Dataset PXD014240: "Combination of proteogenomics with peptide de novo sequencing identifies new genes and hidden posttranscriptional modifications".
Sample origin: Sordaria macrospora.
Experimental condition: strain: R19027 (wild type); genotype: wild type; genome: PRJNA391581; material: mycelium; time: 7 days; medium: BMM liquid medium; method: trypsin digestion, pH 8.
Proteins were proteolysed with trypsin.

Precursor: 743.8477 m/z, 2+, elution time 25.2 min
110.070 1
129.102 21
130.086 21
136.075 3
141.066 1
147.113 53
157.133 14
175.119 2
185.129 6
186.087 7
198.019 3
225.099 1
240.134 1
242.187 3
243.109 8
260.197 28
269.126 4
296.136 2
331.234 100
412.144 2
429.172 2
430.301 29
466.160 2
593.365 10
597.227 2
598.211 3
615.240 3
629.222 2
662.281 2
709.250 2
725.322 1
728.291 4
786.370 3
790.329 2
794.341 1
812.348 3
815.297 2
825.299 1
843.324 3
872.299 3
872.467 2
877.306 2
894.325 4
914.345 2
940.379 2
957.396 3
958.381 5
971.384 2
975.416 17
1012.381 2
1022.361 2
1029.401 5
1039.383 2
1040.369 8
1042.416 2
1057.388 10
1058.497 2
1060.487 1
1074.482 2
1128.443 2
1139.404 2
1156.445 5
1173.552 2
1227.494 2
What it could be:
  ANGADGEKC[+47.9847]YVAIK, highly likely, 90%
Modifications: trioxidation on C9 | Formula: C61H99N17O24S | Matched intensity: 78% | Bond coverage: 10 of 13 | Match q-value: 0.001 | Protein: Cytochrome b5 heme-binding domain-containing protein (SMACR_04384, A0A8S8ZGG0) | Organism: Sordaria macrospora | Measured neutral mass: 1485.681 Da
Fragment assignments:
110.070 1 none
129.102 21 y1-H2O
130.086 21 y1-NH3
136.075 3 Y immonium
141.066 1 none
147.113 53 y1
157.133 14 internal AI-CO
175.119 2 none
185.129 6 internal AI
186.087 7 b2
198.019 3 none
225.099 1 b3-H2O
240.134 1 none
242.187 3 y2-H2O
243.109 8 b3
260.197 28 y2
269.126 4 none
296.136 2 b4-H2O
331.234 100 y3
412.144 2 b5-NH3
429.172 2 b5
430.301 29 y4
466.160 2 internal GEKC[+47.9847]
593.365 10 y5
597.227 2 b7-H2O
598.211 3 b7-NH3
615.240 3 b7
629.222 2 none
662.281 2 b13-NH3²⁺
709.250 2 none
725.322 1 b8-H2O
728.291 4 none
786.370 3 none
790.329 2 none
794.341 1 none
812.348 3 none
815.297 2 none
825.299 1 none
843.324 3 none
872.299 3 none
872.467 2 none
877.306 2 b9-NH3
894.325 4 b9
914.345 2 none
940.379 2 none
957.396 3 none
958.381 5 none
971.384 2 none
975.416 17 none
1012.381 2 none
1022.361 2 none
1029.401 5 none
1039.383 2 b10-H2O
1040.369 8 b10-NH3
1042.416 2 none
1057.388 10 b10
1058.497 2 none
1060.487 1 none
1074.482 2 none
1128.443 2 none
1139.404 2 none
1156.445 5 none
1173.552 2 y10
1227.494 2 b12